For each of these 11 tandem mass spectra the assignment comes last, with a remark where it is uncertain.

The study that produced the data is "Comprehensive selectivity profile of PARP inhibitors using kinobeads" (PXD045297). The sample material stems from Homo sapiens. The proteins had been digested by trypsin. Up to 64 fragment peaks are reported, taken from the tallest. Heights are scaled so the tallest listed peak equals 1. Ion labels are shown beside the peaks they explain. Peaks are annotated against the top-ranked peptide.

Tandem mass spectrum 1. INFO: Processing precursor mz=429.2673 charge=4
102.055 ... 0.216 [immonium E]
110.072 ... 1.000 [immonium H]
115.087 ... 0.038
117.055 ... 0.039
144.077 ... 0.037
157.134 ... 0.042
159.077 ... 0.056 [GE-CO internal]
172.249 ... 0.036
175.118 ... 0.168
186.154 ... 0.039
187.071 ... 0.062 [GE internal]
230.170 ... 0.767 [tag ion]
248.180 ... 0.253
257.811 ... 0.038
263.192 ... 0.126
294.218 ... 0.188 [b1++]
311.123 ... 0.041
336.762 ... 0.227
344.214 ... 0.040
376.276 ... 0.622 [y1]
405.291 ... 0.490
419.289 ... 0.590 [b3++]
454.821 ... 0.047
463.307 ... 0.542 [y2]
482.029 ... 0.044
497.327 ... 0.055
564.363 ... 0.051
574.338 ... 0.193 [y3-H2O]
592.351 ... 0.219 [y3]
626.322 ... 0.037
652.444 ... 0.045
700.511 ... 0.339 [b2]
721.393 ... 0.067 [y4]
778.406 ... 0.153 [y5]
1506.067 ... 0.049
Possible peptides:
1. [TMT6plex]-K[TMT6plex]LHVGEESK[TMT6plex], 99%

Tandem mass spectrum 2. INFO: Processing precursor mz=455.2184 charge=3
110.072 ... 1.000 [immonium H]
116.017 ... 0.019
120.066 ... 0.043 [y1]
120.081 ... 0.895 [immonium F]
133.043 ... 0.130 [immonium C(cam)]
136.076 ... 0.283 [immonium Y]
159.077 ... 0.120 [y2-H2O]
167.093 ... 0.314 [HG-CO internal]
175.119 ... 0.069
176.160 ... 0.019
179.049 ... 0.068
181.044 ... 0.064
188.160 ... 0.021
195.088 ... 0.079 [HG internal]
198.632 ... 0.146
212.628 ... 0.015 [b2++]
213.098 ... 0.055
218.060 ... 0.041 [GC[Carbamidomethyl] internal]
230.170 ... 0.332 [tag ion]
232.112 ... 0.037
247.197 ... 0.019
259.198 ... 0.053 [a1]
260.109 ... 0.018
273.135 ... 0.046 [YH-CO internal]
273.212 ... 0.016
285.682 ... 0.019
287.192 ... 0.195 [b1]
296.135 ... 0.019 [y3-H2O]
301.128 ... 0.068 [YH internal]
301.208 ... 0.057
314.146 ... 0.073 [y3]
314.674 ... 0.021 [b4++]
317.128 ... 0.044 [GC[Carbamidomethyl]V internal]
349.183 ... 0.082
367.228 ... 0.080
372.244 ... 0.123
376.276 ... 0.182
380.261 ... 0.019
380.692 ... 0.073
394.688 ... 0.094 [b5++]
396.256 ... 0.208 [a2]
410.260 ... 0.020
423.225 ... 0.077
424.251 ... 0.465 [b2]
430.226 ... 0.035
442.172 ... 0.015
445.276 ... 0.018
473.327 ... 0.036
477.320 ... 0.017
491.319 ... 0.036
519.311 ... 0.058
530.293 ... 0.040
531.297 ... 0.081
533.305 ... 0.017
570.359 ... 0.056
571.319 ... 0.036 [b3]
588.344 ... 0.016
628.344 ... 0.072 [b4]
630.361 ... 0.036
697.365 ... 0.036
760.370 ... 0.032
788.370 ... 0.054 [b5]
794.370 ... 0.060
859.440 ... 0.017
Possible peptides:
1. [TMT6plex]-GHFGC[Carbamidomethyl]VYHGT, 99%

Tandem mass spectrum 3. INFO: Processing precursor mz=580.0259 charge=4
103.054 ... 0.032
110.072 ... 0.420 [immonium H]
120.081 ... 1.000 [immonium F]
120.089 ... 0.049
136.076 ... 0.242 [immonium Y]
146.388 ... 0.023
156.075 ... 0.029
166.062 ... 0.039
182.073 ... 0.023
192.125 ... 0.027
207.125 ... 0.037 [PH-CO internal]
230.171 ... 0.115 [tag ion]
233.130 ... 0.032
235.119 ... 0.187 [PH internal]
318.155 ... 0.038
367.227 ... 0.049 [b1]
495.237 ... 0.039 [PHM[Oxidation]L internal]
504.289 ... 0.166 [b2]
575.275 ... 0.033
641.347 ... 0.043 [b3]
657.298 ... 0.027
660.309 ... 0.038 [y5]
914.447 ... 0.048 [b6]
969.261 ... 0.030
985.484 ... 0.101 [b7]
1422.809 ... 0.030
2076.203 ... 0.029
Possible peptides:
1. [TMT6plex]-HHHTDGAYFGTGFPHM[Oxidation]LF, 80%

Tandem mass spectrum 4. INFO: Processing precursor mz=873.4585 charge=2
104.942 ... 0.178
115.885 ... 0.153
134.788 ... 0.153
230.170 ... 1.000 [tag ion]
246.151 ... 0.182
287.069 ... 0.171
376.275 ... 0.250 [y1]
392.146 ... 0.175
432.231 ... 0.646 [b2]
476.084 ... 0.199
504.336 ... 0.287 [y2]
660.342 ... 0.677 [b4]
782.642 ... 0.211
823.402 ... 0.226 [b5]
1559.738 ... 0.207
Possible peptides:
1. [TMT6plex]-SDLDYGTNFQK[TMT6plex], 99%

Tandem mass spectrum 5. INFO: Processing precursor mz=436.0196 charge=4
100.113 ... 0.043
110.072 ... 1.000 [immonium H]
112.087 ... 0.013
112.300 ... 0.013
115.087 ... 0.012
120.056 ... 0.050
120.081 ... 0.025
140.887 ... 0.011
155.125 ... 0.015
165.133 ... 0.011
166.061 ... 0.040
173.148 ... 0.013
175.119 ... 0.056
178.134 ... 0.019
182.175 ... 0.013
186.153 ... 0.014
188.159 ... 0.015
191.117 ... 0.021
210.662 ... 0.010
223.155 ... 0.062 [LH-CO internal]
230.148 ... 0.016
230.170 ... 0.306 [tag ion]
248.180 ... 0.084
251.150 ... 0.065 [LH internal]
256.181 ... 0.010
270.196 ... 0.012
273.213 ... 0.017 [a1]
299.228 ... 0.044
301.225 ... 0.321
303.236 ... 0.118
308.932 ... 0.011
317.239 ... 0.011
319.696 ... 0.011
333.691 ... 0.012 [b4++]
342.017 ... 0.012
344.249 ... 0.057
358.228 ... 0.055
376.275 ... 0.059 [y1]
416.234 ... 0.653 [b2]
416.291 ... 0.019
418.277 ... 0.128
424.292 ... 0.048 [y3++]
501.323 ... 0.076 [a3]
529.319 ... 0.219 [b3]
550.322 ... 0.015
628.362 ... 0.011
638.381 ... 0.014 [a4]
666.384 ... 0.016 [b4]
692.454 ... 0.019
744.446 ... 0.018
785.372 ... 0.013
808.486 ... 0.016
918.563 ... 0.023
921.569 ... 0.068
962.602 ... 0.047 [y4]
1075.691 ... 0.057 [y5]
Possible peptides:
1. [TMT6plex]-ADLHLDNK[TMT6plex]K[TMT6plex], 99%

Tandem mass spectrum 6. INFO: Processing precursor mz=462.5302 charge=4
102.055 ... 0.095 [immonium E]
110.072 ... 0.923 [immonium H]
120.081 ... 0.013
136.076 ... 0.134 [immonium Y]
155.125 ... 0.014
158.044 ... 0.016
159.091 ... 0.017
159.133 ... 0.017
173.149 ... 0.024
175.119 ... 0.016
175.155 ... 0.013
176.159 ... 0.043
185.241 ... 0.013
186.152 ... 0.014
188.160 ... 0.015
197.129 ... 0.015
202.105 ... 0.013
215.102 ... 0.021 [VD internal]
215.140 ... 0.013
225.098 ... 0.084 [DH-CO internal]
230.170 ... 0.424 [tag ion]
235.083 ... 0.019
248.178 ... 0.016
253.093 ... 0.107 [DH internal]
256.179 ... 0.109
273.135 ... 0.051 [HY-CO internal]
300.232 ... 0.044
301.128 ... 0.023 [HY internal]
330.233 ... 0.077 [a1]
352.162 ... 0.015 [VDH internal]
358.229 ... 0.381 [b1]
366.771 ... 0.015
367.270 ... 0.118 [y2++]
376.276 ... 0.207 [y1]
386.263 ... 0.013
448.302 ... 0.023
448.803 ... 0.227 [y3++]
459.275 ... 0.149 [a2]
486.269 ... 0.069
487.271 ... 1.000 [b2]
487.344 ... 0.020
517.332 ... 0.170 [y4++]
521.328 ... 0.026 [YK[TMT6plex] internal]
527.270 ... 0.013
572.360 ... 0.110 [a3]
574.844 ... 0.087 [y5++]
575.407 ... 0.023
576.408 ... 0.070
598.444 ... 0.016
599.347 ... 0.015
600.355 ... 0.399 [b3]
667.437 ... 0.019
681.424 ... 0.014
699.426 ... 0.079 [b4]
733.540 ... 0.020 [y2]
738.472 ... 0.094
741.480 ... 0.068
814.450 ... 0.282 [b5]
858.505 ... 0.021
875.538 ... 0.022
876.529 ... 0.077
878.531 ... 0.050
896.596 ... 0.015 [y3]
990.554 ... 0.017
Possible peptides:
1. [TMT6plex]-QELVDHYK[TMT6plex]K[TMT6plex], 99%

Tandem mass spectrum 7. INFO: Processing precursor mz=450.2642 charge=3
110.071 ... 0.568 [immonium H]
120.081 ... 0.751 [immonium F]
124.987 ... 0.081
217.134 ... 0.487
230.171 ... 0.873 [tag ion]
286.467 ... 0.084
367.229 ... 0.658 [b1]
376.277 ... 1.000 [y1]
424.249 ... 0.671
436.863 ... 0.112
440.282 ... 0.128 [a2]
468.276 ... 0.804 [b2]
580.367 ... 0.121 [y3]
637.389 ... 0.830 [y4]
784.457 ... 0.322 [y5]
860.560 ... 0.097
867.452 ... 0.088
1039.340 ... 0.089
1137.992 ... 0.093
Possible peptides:
1. [TMT6plex]-HTPFGGFK[TMT6plex], 99%

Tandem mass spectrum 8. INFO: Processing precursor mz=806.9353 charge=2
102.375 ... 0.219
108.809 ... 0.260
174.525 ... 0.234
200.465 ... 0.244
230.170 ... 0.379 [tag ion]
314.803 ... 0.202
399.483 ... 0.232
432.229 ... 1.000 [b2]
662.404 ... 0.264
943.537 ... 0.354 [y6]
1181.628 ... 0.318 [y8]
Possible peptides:
1. [TMT6plex]-SDHTPC[Carbamidomethyl]GRPK[TMT6plex], 60%

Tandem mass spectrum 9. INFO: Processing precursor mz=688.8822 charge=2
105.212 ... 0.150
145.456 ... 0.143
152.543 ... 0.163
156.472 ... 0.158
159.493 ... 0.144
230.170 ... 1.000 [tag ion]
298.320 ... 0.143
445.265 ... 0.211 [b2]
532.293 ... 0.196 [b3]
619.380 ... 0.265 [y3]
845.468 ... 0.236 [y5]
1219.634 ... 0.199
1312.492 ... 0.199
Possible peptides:
1. [TMT6plex]-NTSPEGWK[TMT6plex], 45%

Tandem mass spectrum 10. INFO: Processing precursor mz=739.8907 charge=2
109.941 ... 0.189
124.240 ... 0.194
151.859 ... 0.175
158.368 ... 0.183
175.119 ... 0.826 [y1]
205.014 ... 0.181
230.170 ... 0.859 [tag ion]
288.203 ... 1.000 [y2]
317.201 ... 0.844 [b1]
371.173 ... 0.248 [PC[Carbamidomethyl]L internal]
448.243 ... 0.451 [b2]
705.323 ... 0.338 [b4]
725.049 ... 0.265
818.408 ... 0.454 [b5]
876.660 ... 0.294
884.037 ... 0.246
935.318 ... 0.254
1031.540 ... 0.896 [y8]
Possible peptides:
1. [TMT6plex]-SMPC[Carbamidomethyl]LLMELR, 99%

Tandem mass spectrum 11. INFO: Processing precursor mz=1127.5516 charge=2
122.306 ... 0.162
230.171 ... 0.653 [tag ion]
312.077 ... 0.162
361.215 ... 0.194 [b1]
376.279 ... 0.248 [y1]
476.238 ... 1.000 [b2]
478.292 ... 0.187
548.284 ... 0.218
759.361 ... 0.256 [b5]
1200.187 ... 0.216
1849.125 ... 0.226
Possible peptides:
1. [TMT6plex]-MDAPDGC[Carbamidomethyl]PPAVYEVM[Oxidation]K[TMT6plex], 85%